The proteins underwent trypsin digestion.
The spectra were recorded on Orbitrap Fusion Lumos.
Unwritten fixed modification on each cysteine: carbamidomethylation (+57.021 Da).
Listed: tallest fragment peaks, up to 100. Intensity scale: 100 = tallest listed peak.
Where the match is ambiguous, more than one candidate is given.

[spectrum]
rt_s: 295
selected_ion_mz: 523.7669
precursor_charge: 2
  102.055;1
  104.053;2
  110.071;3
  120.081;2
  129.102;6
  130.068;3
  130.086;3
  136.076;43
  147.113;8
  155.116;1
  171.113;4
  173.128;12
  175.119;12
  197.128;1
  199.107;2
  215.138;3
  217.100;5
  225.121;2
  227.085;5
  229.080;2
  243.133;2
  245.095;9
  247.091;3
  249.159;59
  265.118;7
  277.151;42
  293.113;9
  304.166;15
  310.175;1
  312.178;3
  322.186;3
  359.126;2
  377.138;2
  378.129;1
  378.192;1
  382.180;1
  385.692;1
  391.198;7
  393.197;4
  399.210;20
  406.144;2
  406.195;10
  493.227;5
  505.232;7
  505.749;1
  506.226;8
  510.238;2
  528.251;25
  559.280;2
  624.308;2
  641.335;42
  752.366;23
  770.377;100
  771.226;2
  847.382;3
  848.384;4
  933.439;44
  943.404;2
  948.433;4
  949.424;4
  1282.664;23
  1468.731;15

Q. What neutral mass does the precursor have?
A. That works out to 1045.519 Da: (m/z − 1.00728) × 2.

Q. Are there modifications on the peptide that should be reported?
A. No, nothing to report.

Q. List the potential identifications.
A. LYELESHR [0.99]

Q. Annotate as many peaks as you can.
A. y1 = 175.119, y2 = 312.178, y3 = 399.210, y4 = 528.251, y5 = 641.335, y6 = 770.377, y6++ = 385.692, y7 = 933.439, b2 = 277.151, b3 = 406.195, y3-NH3 = 382.180, y4-H2O = 510.238, y5-NH3 = 624.308, y6-H2O = 752.366, a2 = 249.159, int(EL-CO) = 215.138, int(EL-H2O) = 225.121, int(EL) = 243.133, int(YE-CO) = 265.118, int(YE) = 293.113, immonium E = 102.055, immonium H = 110.071, immonium Y = 136.076

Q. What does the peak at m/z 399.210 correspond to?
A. That's y3 at m/z 399.210, in other words the last 3 residues (SHR), charge 1+.

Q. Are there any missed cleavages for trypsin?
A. None were missed.

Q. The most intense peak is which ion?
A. m/z 770.377 is y6: the last 6 residues (ELESHR), charge 1+.

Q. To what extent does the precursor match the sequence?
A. 0.0 ppm, based on a calculated m/z of 523.7669.